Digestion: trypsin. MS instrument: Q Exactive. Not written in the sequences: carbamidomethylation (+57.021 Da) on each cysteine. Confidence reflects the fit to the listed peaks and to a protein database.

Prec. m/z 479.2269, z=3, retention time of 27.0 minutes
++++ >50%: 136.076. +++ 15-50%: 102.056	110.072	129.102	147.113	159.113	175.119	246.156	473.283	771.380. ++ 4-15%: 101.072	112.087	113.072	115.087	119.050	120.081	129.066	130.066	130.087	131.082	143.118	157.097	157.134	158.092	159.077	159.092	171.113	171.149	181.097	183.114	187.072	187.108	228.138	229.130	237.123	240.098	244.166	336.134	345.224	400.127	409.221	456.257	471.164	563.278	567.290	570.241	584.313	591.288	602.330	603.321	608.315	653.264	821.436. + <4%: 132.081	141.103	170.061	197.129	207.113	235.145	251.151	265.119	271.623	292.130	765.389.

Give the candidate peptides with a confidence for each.
  DM[+15.9949]HAVTYEQVAR | confident, 99%

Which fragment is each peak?
101.072,immonium Q
102.056,immonium E
110.072,immonium H
112.087,immonium R-NH3
136.076,immonium Y
143.118,internal AV-CO
158.092,y1-NH3+
171.113,internal AV
175.119,y1+
229.130,y2-NH3+
237.123,internal TY-CO
246.156,y2+
265.119,internal TY
345.224,y3+
400.127,b3+
409.221,internal HAVT
456.257,y4-NH3+
471.164,b4+
473.283,y4+
584.313,y5-H2O+
602.330,y5+
765.389,y6+

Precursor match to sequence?
The theoretical m/z is 479.2260, which gives an error of +1.9 ppm.

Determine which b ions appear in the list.
b3 and b4.

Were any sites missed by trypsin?
No.